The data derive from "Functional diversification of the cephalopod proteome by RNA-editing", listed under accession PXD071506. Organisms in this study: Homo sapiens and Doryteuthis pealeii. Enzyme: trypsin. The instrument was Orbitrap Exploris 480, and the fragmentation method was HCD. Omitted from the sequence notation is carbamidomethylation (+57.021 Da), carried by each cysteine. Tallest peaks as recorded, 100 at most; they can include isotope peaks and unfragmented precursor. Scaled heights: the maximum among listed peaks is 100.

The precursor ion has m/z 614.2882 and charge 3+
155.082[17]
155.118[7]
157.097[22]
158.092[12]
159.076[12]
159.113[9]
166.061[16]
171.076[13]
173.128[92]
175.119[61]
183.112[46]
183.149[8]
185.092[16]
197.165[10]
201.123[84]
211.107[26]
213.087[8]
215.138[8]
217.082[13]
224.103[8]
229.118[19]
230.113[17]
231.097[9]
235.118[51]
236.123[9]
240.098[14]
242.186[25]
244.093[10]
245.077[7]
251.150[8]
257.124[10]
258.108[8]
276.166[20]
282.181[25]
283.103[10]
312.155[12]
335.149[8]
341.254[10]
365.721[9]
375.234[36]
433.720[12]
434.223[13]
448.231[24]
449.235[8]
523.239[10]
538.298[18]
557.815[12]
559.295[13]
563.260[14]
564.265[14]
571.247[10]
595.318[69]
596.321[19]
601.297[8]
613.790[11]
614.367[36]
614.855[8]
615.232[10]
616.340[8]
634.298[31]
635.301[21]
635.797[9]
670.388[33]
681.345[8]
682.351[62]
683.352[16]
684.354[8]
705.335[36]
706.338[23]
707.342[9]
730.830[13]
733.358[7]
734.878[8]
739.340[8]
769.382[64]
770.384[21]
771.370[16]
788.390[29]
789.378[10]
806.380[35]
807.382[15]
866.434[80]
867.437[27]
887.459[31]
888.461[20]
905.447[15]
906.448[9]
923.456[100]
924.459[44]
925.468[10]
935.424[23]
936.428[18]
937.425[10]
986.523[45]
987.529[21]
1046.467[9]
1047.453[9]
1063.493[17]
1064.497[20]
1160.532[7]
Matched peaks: GP internal 155.082, VG internal 157.097, y1-NH3 158.092, a2 173.128, y1 175.119, b2-H2O 183.112, PS internal 185.092, b2 201.123, DQ internal 244.093, y2 276.166, b3-H2O 282.181, y3 375.234, y8++ 433.720, y8++ 13C 434.223, y4 538.298, y11++ 564.265, y5 595.318, y5 13C 596.321, y6 682.351, y6 13C 683.352, y6 13C2 684.354, y7 769.382, y7 13C 770.384, y8 866.434, y8 13C 867.437, y9-H2O 905.447, y9-H2O 13C 906.448, y9 923.456, y9 13C 924.459, y9 13C2 925.468
Best candidate: VTVGDQNGM(+15.99)GPSSGYVTR
Conf.: very strong
Lower-ranked matches: n/a
PTMs: oxidation on M9
Calculated monoisotopic mass: 1839.8421 Da
Error: +0.3 ppm
Intensity explained: 49%
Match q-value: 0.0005
Source protein: Synaptosomal-associated protein (Q8T3S4)
Order not shown by the fragments: V1-T2, V3-N7, G8-M9